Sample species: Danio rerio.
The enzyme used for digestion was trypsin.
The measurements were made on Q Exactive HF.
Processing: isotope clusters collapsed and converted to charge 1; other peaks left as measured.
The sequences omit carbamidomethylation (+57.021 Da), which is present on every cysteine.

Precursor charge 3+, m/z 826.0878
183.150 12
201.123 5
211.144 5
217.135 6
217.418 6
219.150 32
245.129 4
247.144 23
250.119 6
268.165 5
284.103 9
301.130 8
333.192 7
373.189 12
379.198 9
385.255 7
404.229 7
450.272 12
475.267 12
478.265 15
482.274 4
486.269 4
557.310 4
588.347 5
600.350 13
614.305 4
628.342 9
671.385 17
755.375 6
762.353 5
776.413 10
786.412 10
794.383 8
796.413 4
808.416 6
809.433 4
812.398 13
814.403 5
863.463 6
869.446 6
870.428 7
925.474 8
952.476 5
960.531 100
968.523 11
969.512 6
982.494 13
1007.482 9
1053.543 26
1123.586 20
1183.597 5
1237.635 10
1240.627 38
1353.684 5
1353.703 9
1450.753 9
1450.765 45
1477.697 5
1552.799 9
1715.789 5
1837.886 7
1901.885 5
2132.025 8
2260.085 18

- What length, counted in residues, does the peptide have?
  22 residues long.

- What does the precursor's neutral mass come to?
  Multiplying (m/z − 1.00728) by 3 gives a neutral mass of 2475.242 Da.

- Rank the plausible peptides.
  EPLGVCVGIGAWNYPFQIAAWK
Confidence: confident

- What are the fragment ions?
  internal-PLG 268.165, y2 333.192, internal-PFQ 373.189, b4-H2O 379.198, y3 404.229, y4 475.267, b5-H2O 478.265, internal-PFQI 486.269, internal-PFQIA 557.310, y5 588.347, internal-PFQIAA 628.342, b7 755.375, b8-H2O 794.383, b8 812.398, y7 863.463, b9 925.474, y8 960.531, b10 982.494, b11 1053.543, y9 1123.586, y10 1237.635, b13 1353.684

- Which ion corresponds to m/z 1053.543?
  m/z 1053.543: b11, the first 11 residues (EPLGVCVGIGA), charge 1+.

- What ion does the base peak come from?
  The ion observed at m/z 960.531 is y8. It represents the last 8 residues (PFQIAAWK), charge 1+.

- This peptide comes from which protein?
  4-trimethylaminobutyraldehyde dehydrogenase A (aldh9a1a, Q7ZVB2), residues 159 to 180 (other genes whose proteins hold it: 1).

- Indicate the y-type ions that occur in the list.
  y2, y3, y4, y5, y7, y8, y9 and y10.